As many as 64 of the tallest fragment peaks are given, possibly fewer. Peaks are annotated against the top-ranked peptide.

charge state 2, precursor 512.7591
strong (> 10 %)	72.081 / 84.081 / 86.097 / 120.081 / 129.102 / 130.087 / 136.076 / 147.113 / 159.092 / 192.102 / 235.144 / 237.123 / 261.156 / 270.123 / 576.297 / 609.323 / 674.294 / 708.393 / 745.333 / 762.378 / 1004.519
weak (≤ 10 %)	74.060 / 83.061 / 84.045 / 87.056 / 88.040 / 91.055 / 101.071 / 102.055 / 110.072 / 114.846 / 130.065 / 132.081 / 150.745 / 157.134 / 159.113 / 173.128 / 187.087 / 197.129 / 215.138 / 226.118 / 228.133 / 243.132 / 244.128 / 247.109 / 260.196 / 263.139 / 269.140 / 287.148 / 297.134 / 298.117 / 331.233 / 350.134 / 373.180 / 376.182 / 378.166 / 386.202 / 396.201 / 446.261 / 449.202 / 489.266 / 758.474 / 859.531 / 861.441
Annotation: 72.081: V immonium, 84.081: K-NH3 immonium, 86.097: L/I immonium, 87.056: N immonium, 88.040: D immonium, 129.102: y1-H2O, 130.087: y1-NH3, 136.076: Y immonium, 147.113: y1, 159.092: W immonium, 235.144: a2, 244.128: y2-NH3, 261.156: y2, 263.139: b2, 373.180: y6-NH3++, 376.182: y3, 489.266: y4, 576.297: y5, 762.378: y6, 861.441: y7
Sequence: YVWSLDNK
P(correct): 99%
Other possibilities: none found
Elemental formula: C48H69N11O14
Intensity explained: 60%
Cleavages seen: 7 of 7
Observed mass: 1023.504 Da

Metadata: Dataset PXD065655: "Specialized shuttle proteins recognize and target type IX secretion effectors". Source species: Flavobacterium johnsoniae. Sample conditions: strain: CJ1827 (streptomycin-resistant derivative of ATCC 17061); material: cell lysate; medium: Casitone Yeast Extract (CYE); extract: anti-GFP co-immunoprecipitation after DSSO cross-linking. Proteolytic enzyme: trypsin. MS used: Q Exactive Plus. Fragment m/z values are singly charged equivalents where a charge could be assigned, and as recorded otherwise.